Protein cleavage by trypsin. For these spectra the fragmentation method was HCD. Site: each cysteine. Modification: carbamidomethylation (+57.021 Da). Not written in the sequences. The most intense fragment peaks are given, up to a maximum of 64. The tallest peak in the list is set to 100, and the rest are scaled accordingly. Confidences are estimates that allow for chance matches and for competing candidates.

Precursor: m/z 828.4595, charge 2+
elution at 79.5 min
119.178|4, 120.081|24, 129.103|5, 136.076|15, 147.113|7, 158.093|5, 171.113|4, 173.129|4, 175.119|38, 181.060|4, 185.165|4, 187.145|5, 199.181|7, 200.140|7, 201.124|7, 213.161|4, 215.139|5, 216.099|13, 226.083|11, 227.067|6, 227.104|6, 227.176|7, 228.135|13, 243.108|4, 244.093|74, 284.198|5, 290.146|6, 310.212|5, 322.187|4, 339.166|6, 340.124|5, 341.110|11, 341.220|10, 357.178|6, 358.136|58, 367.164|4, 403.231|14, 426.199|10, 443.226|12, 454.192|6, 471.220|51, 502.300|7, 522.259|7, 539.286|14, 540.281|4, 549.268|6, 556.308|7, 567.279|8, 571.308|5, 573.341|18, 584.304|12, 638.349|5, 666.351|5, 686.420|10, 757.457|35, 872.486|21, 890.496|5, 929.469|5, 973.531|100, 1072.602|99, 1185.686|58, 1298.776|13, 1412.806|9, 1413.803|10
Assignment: NENLLVTDAIAVLDR
Match confidence: fairly high
Modified residues: none; Theoretical neutral mass: 1654.8890 Da; Share of listed intensity explained: 84%; Cleavages seen: 13 of 14; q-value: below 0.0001; Stretches of unproven order: N1-E2
Assignments:
- 175.119: y_1
- 290.146: y_2
- 403.231: y_3
- 502.300: y_4
- 573.341: y_5
- 686.420: y_6
- 757.457: y_7
- 872.486: y_8
- 973.531: y_9
- 1072.602: y_10
- 1185.686: y_11
- 1298.776: y_12
- 1412.806: y_13
- 244.093: b_2
- 358.136: b_3
- 471.220: b_4
- 584.304: b_5
- 158.093: y_1-NH3
- 556.308: y_5-NH3
- 226.083: b_2-H2O
- 227.067: b_2-NH3
- 340.124: b_3-H2O
- 341.110: b_3-NH3
- 454.192: b_4-NH3
- 567.279: b_5-NH3
- 666.351: b_6-NH3
- 216.099: a_2
- 443.226: a_4
- 171.113: int. AV
- 173.129: int. VT-CO
- 185.165: int. LV-CO
- 199.181: int. LL-CO
- 200.140: int. NL-CO
- 201.124: int. VT
- 213.161: int. LV
- 227.176: int. LL
- 228.135: int. NL
- 284.198: int. IAV
- 339.166: int. ENL-H2O
- 341.220: int. NLL
- 357.178: int. ENL
- 1413.803: y_13+i